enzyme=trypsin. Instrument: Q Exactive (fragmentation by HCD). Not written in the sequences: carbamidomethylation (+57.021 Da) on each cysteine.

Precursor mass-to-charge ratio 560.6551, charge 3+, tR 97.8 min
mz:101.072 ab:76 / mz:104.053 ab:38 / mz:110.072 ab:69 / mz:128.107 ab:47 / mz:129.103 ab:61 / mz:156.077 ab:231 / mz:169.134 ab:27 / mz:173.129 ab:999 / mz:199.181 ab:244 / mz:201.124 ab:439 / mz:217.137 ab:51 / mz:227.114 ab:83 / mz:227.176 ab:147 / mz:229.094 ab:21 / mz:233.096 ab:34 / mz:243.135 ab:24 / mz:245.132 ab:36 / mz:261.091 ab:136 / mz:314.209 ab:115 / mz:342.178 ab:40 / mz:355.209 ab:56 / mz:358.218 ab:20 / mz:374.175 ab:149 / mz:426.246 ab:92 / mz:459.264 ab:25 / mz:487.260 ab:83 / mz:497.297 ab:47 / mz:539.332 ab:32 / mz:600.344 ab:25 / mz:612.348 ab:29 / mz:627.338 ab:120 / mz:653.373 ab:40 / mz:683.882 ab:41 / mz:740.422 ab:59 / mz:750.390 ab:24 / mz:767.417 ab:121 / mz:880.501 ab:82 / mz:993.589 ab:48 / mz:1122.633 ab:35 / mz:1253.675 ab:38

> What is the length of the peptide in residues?
15 residues.

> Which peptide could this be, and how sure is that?
TVLIMELINNIAKAH
P(correct): 99%

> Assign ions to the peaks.
  104.053 immonium M
  110.072 immonium H
  156.077 y1
  173.129 a2
  199.181 int LI-CO
  201.124 b2
  217.137 int IM-CO
  227.114 y2
  227.176 int LI
  229.094 int NN
  233.096 int ME-CO
  243.135 int EL
  245.132 int IM
  261.091 int ME
  314.209 b3
  342.178 int INN
  355.209 y3
  358.218 int LIM
  374.175 int IME
  426.246 y4
  487.260 int LIME
  497.297 y9 2+
  539.332 y5
  627.338 y11 2+
  653.373 y6
  683.882 y12 2+
  740.422 y13 2+
  750.390 y7-NH3
  767.417 y7
  880.501 y8
  993.589 y9
  1122.633 y10
  1253.675 y11

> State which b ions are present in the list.
b2 and b3.

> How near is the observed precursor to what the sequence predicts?
Against the calculated m/z of 560.6553, the error is -0.3 ppm.

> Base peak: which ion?
m/z 173.129 is due to a2, that is, the first 2 residues (TV), charge 1+, minus CO.